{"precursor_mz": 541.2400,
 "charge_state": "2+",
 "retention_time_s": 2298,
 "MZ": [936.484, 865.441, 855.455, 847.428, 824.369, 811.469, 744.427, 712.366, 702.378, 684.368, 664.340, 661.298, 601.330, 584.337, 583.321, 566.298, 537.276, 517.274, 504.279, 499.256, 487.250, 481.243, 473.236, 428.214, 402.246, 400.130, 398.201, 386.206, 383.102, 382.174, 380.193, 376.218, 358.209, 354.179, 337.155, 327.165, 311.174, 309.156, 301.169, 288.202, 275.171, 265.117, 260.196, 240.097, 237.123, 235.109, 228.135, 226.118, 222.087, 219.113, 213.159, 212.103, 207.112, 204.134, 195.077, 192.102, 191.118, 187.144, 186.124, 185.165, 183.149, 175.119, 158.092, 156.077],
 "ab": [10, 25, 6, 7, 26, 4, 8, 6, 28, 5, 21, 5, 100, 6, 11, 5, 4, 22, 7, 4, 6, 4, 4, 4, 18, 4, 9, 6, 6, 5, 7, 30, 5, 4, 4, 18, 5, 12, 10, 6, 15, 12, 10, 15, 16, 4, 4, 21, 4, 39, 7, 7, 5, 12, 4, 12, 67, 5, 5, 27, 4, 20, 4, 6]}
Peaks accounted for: 175.12 (y1); 288.20 (y2); 402.25 (y3); 517.27 (y4); 664.34 (y5); 824.37 (y6); 158.09 (y1-NH3); 499.26 (y4-H2O); 240.10 (b2-H2O); 400.13 (b3-H2O)
Interpretation: EQC(cam)FDNIR
Certainty: very strong, 99%
PTMs: carbamidomethylation on C3
Elemental formula: C44H68N14O16S
Calculated mass: 1080.4658 Da
Precursor error: -0.4 ppm
Bond coverage: 6 of 7
Measured neutral mass: 1080.465 Da

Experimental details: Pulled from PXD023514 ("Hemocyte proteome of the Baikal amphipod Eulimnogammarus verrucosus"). The sample: organism: Eulimnogammarus verrucosus; material: hemocytes. Protein digestion was performed with trypsin. MS instrument: Q Exactive.